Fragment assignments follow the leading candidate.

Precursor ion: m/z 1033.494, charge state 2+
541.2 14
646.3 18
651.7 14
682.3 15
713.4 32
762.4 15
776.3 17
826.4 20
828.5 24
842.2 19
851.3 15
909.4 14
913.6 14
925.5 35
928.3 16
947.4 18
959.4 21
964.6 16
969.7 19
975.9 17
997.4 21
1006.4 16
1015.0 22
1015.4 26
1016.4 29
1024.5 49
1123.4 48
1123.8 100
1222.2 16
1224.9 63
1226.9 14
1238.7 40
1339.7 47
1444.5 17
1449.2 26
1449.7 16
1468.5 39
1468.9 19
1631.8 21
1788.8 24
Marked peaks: 713.4 y(6)+; 826.4 y(7)+ +L; 913.6 y(8)+ +S; 1123.8 y(10)+ +PL; 1224.9 y(11)+ +T; 1339.7 y(12)+ +D; 1468.5 y(13)+ +E; 1631.8 y(14)+ +Y; 975.9 y(17)++ +VGY; 842.2 b(7)+; 1788.8 b(16)+; 925.5 b(8)-H2O+; 1449.7 b(13)-H2O+; 1024.5 prec-H2O++
Peptide call: DVGYYEDTPLSLNHALMK (near certain)
PTMs: none
Calculated monoisotopic mass: 2064.9826 Da
Bond coverage: 10 of 17
Protein match: NADH dehydrogenase [ubiquinone] 1 alpha subcomplex subunit 7 (AB1Y20_020579, A0AB34JUZ7)
Neutral mass: 2064.973 Da
Order not shown by the fragments: V2-Y4, P9-L10, N13-L16, M17-K18

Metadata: The biological material was derived from Prymnesium parvum. The sample: strain: 12B1; material: lyophilized cell pellet; extract: tryptic peptides (urea/SDS lysate). Digestion was done with trypsin. Instrument used: Orbitrap Fusion. Fragmentation used: CID. Fragment tolerance: 0.5 m/z.